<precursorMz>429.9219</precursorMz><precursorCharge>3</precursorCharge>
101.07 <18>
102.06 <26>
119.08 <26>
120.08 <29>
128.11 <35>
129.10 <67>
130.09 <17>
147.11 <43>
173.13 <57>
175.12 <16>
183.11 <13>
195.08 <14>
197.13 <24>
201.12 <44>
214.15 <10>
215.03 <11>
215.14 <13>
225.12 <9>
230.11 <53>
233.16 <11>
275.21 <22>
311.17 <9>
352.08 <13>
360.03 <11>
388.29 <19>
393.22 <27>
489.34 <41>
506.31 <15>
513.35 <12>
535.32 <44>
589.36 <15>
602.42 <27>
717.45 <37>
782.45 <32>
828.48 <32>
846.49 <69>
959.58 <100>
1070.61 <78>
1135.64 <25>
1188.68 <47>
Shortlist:
* VTQLEDLTLKK 0.99
PTMs: none; Molecular formula: C57H102N14O19; Calculated mass: 1286.7446 Da; Share of listed intensity explained: 74%; Bond coverage: 10 of 10; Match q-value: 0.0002; Source protein: Kinesin-like protein KIF15 (KIF15, Q9NS87); Protein positions: 439-449; Protein's organism: Homo sapiens; Measured neutral mass: 1286.744 Da; Order not fixed by the main ion series: none
Fragment matches: 147.11 -> y1, 275.21 -> y2, 388.29 -> y3, 489.34 -> y4, 602.42 -> y5, 717.45 -> y6, 846.49 -> y7, 959.58 -> y8, 1188.68 -> y10, 201.12 -> b2, 129.10 -> y1-H2O, 130.09 -> y1-NH3, 828.48 -> y7-H2O, 1070.61 -> y9-NH3, 535.32 -> y9-H2O^2+, 183.11 -> b2-H2O, 311.17 -> b3-H2O, 173.13 -> a2, 197.13 -> internal LT-H2O, 215.14 -> internal LT, 230.11 -> internal TQ, 101.07 -> Imm-Q, 102.06 -> Imm-E

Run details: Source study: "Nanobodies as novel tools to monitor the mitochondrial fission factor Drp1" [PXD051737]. The sample derives from Homo sapiens. Experimental condition: strain: HEK293; material: cell lysate pull-down (bound fraction); extract: nanotrap immunoprecipitation. Peptides were produced with trypsin as the protease. The spectra were recorded on Q Exactive HF. Charge deconvolution was applied to those fragments whose charge was readable.